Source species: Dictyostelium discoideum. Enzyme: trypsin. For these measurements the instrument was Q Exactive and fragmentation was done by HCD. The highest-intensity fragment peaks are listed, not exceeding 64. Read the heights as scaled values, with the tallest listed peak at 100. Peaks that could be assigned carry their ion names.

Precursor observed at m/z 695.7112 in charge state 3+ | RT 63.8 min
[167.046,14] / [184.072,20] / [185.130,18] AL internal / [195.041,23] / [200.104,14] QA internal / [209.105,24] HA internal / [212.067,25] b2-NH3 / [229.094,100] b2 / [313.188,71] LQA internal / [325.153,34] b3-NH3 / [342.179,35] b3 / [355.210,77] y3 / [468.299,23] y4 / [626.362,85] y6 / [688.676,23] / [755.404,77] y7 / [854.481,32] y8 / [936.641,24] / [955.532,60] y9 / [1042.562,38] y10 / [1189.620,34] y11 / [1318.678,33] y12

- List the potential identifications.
  NNLQALIEFSTVESALHAK
Probability correct: 0.99